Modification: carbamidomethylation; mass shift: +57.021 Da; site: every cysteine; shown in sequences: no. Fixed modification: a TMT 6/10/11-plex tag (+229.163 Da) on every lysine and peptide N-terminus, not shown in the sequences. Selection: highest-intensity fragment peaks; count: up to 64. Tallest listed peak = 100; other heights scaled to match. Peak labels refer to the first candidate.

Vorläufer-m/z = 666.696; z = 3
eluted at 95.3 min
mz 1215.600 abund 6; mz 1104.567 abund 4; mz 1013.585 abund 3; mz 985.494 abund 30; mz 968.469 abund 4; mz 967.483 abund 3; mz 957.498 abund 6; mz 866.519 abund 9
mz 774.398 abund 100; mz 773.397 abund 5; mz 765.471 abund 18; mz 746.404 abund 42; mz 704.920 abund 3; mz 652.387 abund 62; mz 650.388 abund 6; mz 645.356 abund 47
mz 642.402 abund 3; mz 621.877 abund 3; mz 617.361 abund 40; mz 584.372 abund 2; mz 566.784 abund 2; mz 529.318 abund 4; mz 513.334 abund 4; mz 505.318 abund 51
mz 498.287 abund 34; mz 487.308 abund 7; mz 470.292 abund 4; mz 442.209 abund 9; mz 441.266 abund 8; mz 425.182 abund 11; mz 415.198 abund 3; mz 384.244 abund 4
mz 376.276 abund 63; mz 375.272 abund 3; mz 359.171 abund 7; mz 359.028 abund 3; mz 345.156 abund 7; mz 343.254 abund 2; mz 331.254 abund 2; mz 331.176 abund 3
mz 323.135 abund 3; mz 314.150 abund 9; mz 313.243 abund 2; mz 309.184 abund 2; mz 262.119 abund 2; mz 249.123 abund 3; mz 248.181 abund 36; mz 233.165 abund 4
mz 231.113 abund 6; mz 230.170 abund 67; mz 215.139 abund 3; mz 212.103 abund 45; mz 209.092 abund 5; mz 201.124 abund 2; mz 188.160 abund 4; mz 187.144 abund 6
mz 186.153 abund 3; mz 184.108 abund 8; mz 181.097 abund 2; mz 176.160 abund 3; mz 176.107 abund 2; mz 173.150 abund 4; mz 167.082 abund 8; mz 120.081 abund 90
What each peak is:
m/z 376.276: y1
m/z 505.318: y2
m/z 652.387: y3
m/z 765.471: y4
m/z 866.519: y5
m/z 1013.585: y6
m/z 384.244: b2
m/z 441.266: b3
m/z 498.287: b4
m/z 645.356: b5
m/z 774.398: b6
m/z 985.494: b8
m/z 487.308: y2-H2O
m/z 967.483: b8-H2O
m/z 968.469: b8-NH3
m/z 1215.600: b10-H2O
m/z 470.292: a4
m/z 617.361: a5
m/z 746.404: a6
m/z 957.498: a8
m/z 184.108: int(PN-CO)
m/z 187.144: int(TL-CO)
m/z 212.103: int(PN)
m/z 215.139: int(TL)
m/z 231.113: int(FT-H2O)
m/z 249.123: int(FT)
m/z 262.119: int(NF)
m/z 359.171: int(PNF)
m/z 120.081: imm F
m/z 230.170: whole tag
Plausible peptides:
1. PGGGFEPNFTLFEK [99%]
Explained intensity: 82%
Species: Mus musculus

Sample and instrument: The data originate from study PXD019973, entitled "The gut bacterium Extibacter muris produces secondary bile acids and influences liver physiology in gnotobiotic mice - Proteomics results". Taxonomy: Mus musculus. Experimental condition: material: liver. Proteins were cut into peptides with trypsin. Mass spectrometer used: Q Exactive HF.